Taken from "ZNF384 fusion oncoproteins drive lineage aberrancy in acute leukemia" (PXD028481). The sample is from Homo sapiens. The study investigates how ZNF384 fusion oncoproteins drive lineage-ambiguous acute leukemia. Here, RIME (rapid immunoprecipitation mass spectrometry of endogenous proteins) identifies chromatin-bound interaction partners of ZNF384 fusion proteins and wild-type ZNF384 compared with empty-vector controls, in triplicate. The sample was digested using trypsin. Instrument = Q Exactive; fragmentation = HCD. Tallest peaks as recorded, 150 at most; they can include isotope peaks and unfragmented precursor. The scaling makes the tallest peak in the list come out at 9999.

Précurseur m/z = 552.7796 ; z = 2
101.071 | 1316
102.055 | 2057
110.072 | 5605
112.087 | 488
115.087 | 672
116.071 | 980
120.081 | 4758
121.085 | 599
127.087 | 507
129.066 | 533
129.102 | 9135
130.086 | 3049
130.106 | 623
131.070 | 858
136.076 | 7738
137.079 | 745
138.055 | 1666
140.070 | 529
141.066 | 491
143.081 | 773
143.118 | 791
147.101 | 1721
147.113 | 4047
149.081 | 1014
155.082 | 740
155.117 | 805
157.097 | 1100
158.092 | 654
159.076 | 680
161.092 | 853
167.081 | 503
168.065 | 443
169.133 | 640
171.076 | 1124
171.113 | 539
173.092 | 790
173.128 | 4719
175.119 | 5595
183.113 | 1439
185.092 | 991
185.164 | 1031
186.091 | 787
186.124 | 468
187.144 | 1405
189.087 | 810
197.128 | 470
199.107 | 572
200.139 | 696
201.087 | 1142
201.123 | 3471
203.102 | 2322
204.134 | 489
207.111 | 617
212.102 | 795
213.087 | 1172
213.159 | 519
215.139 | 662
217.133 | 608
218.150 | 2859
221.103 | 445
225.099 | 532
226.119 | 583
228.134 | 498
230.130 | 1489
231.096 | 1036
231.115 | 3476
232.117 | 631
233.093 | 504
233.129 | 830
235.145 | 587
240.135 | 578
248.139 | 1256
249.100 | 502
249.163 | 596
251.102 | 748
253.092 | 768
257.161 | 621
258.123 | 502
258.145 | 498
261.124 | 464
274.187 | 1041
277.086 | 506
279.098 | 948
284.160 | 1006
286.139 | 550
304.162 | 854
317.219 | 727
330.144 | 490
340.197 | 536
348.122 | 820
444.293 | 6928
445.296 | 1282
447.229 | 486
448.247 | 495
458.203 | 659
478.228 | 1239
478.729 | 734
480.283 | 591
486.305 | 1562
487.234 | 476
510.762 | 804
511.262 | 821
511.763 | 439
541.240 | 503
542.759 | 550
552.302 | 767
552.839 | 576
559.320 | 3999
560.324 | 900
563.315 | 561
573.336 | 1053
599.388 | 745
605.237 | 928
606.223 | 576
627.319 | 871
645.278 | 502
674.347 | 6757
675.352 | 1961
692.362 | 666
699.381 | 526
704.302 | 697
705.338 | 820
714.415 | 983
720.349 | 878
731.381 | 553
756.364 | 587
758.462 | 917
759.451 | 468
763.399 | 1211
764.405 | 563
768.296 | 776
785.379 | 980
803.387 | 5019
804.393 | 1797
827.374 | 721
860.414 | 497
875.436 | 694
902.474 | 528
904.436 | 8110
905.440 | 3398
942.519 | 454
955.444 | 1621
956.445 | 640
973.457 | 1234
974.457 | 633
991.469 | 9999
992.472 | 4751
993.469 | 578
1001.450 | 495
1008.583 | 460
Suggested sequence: ISTEDDGLVR
Probability correct: 99%
Modifications: none
Theoretical neutral mass: 1103.5459 Da
Precursor error: -1.1 ppm
Matched intensity: 39%
Backbone bonds with an ion: 8 of 9
Protein's organism: Homo sapiens
Precursor neutral mass: 1103.545 Da
Peak assignments:
m/z 102.055: E immonium
m/z 112.087: R-NH3 immonium
m/z 158.092: y1-NH3
m/z 173.128: a2
m/z 175.119: y1
m/z 183.113: b2-H2O
m/z 201.123: b2
m/z 257.161: y2-NH3
m/z 274.187: y2
m/z 284.160: b3-H2O
m/z 286.139: int DGL
m/z 444.293: y4
m/z 445.296: y4 iso1
m/z 487.234: y9-H2O 2+
m/z 559.320: y5
m/z 560.324: y5 iso1
m/z 674.347: y6
m/z 675.352: y6 iso1
m/z 785.379: y7-H2O
m/z 803.387: y7
m/z 804.393: y7 iso1
m/z 904.436: y8
m/z 905.440: y8 iso1
m/z 973.457: y9-H2O
m/z 974.457: y9-H2O iso1
m/z 991.469: y9
m/z 992.472: y9 iso1
m/z 993.469: y9 iso2